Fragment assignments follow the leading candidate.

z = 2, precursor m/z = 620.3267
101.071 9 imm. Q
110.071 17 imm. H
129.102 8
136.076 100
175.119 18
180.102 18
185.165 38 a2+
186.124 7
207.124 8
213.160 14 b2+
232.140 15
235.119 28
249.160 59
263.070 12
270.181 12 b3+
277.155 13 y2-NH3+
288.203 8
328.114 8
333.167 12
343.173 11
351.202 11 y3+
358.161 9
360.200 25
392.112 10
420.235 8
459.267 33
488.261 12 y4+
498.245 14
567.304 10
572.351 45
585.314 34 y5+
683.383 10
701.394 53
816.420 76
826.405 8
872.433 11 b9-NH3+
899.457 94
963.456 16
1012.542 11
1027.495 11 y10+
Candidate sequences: {"VLGAQADPHGKF": "85%"}
Mods: none
Explained intensity: 20%
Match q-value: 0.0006
Precursor neutral mass: 1238.639 Da

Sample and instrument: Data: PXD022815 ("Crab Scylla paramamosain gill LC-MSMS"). This one is from Scylla paramamosain. Digestion enzyme: trypsin. The measurements used Orbitrap Fusion Lumos as the mass spectrometer and HCD for fragmentation.